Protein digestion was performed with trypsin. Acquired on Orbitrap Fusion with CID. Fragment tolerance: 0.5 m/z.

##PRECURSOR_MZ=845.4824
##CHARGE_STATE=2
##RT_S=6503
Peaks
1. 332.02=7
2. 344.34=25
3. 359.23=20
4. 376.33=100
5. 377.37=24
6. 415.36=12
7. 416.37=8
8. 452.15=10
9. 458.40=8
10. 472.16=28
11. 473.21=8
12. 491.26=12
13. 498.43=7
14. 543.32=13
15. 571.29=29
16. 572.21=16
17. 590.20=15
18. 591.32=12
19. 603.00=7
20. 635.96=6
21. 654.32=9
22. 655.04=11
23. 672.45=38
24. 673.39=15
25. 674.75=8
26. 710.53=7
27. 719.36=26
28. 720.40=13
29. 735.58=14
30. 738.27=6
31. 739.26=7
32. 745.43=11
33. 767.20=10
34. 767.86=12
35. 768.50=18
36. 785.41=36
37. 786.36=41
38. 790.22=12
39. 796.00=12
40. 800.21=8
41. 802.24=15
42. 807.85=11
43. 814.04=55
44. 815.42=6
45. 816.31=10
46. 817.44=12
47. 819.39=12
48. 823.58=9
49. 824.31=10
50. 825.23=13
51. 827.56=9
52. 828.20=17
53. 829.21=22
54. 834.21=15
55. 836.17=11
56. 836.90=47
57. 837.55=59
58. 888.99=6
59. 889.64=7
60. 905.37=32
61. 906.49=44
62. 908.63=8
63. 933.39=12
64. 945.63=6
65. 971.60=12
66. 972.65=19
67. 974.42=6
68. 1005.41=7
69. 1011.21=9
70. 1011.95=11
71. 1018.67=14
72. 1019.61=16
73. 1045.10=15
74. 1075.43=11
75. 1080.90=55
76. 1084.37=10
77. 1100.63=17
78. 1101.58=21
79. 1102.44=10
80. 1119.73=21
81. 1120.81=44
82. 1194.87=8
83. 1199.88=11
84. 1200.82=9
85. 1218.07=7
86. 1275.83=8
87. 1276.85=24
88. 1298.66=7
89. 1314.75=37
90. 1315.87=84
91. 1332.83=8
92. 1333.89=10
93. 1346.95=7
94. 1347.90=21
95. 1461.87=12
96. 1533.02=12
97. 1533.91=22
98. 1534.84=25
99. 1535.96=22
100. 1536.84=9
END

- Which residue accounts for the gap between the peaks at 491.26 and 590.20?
  The observed gap, 98.94, agrees with the residue mass of valine (V), 99.07.

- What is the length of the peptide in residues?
  Residues: 11.

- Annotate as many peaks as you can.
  [(344.34, "b1+"), (359.23, "y1-NH3+"), (376.33, "y1+"), (377.37, "y1+ iso1"), (415.36, "b2+"), (472.16, "b3+"), (491.26, "y2+"), (543.32, "a4+"), (571.29, "b4+"), (590.20, "y3+"), (654.32, "b5-H2O+"), (672.45, "b5+"), (673.39, "b5+ iso1"), (719.36, "y4+"), (720.40, "y4+ iso1"), (768.50, "b6-NH3+"), (785.41, "b6+"), (836.90, "prec-H2O++"), (905.37, "y5+"), (971.60, "b7+"), (1018.67, "y6+"), (1100.63, "b8+"), (1101.58, "y7-H2O+"), (1102.44, "y7-H2O+ iso1"), (1119.73, "y7+"), (1275.83, "y9+"), (1314.75, "b10+"), (1346.95, "y10+")]

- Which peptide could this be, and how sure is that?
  {"(tmt)-NAGVTIWEVDK(tmt)": "high, 99%"}

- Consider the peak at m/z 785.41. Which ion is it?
  At m/z 785.41 the ion is b6+, which denotes the first 6 residues (NAGVTI), charge 1+.

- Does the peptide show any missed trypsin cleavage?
  No, none.